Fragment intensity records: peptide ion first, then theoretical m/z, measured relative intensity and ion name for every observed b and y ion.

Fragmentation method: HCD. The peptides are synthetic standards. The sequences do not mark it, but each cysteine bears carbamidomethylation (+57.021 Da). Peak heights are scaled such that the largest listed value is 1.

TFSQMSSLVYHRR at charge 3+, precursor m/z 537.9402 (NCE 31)
	175.1190(0.045) y1
	249.1234(0.087) b2
	336.1554(0.005) b3
	422.2510(0.004) y6++
	465.7670(0.012) y7++
	468.2790(0.005) y3
	509.2831(0.062) y8++
	574.8033(0.144) y9++
	631.3423(0.004) y4
	638.8326(0.119) y10++
	682.3486(1.000) y11++
	730.4107(0.025) y5
	755.8828(0.076) y12++

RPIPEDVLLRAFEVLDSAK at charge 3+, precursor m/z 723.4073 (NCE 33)
	147.1128(0.400) y1
	218.1499(0.179) y2
	305.1819(0.458) y3
	420.2089(0.089) y4
	533.2930(0.071) y5
	704.4090(0.173) b12++
	708.3675(0.352) b6
	730.9272(0.408) y13++
	761.4039(0.052) y7
	768.9303(0.325) b13++
	807.4359(0.094) b7
	818.4645(0.421) b14++
	875.0065(0.186) b15++
	901.4883(0.113) y16++
	932.5200(1.000) b16++
	976.0360(0.270) b17++
	979.5095(0.064) y9
	1006.5568(0.128) y18++
	1011.5546(0.356) b18++

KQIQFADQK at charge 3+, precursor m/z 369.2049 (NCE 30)
	147.1128(0.395) y1
	249.6554(0.045) b4++
	257.1608(1.000) b2
	275.1714(0.759) y2
	370.2449(0.752) b3
	390.1983(0.664) y3
	461.2354(0.881) y4
	498.3035(0.253) b4
	608.3038(0.484) y5
	645.3719(0.140) b5

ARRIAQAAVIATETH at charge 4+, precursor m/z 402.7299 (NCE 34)
	129.0659(0.010) y2++
	156.0768(0.667) y1
	192.6269(0.010) b3++
	228.1455(0.009) b2
	244.1110(0.014) y4++
	257.1244(0.244) y2
	284.6875(0.019) b5++
	348.7168(0.137) b6++
	384.2354(0.379) b7++
	386.1670(0.071) y3
	419.7539(1.000) b8++
	469.2881(0.711) b9++
	487.2147(0.141) y4
	525.8302(0.111) b10++
	558.2518(0.133) y5
	561.3488(0.024) b11++
	671.3359(0.020) y6
	767.4635(0.018) b7
	838.5006(0.068) b8
	937.5690(0.021) b9

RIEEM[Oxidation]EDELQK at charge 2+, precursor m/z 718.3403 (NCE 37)
	147.1128(0.574) y1
	270.1924(0.093) b2
	275.1714(0.341) y2
	338.1602(0.068) b5++
	388.2554(0.177) y3
	399.2350(0.292) b3
	402.6815(0.046) b6++
	460.1949(0.077) b7++
	517.2980(0.136) y4
	524.7162(0.017) b8++
	528.2776(0.381) b4
	632.3250(0.056) y5
	675.3130(0.220) b5
	761.3676(0.019) y6
	804.3557(0.174) b6
	919.3826(0.655) b7
	1037.4456(0.010) y8
	1048.4252(1.000) b8
	1161.5093(0.250) b9
	1289.5677(0.050) b10

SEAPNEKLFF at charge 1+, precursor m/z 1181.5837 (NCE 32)
	217.0819(0.108) b2
	288.1190(0.155) b3
	313.1547(0.158) y2
	385.1718(0.058) b4
	499.2147(0.060) b5
	554.3337(0.370) y4
	628.2573(0.316) b6
	683.3763(0.100) y5
	756.3522(0.119) b7
	869.4363(1.000) b8
	894.4720(0.259) y7
	965.5091(0.109) y8
	1016.5048(0.348) b9

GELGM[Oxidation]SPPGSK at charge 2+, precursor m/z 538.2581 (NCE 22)
	147.1128(0.026) y1
	187.0713(0.229) b2
	234.1448(0.023) y2
	291.1663(0.035) y3
	300.1554(0.175) b3
	357.1768(0.063) b4
	360.1733(0.025) y7++
	388.2191(0.089) y4
	388.6840(0.029) y8++
	445.2260(1.000) y9++
	485.2718(0.258) y5
	504.2122(0.107) b5
	509.7473(0.025) y10++
	572.3038(0.277) y6
	591.2443(0.111) b6
	688.2971(0.031) b7
	719.3392(0.128) y7
	776.3607(0.591) y8
	785.3498(0.022) b8
	842.3713(0.013) b9
	889.4448(0.186) y9
	929.4033(0.021) b10